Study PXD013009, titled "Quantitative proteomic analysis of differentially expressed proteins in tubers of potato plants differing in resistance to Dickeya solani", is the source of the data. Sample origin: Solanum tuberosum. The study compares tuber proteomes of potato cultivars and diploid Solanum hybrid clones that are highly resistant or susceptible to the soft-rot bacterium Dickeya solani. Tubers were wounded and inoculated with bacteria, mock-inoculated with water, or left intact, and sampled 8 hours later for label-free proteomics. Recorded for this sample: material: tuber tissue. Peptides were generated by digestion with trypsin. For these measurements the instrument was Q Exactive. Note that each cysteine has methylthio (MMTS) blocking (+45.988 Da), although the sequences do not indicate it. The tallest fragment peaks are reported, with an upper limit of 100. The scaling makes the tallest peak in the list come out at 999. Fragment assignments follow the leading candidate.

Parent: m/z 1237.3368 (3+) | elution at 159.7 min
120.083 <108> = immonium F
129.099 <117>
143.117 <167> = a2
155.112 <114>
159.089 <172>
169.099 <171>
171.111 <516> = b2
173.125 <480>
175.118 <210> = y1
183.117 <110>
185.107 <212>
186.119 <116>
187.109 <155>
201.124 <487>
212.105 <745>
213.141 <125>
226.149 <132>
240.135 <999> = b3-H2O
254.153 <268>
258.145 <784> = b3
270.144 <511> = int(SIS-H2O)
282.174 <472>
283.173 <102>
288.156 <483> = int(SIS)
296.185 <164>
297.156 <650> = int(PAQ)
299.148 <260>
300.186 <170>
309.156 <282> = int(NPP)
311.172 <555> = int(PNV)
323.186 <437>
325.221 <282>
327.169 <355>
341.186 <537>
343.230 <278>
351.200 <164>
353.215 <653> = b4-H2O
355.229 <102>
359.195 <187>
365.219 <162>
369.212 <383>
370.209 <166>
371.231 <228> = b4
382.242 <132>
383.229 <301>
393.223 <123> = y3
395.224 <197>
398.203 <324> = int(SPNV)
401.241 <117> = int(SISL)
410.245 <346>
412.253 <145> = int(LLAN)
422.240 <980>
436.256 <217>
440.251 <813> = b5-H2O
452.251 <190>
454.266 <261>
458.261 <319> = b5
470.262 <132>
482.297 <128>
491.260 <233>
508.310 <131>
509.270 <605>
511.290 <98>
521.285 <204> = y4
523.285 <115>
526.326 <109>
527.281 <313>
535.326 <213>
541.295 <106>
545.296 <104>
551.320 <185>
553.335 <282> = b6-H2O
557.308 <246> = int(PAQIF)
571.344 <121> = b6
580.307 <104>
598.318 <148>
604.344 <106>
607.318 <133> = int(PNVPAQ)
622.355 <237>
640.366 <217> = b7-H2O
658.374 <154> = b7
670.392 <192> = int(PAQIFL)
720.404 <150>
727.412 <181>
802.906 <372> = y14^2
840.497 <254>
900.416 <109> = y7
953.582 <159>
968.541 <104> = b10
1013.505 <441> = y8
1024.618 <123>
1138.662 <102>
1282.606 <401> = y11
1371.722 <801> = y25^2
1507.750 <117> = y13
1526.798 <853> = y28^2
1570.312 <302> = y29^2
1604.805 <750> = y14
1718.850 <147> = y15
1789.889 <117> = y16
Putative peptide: VASISLSPNVPAQIFLGLLANPPKPGDISYEQFAR - confident, 99%
Modifications: none
Intensity explained: 50%
Bond coverage: 17 of 34
From protein: Aminotransferase class I/classII large domain-containing protein (KY290_000238, A0ABQ7WIR2)
Protein positions: 320-354
Organism: Solanum tuberosum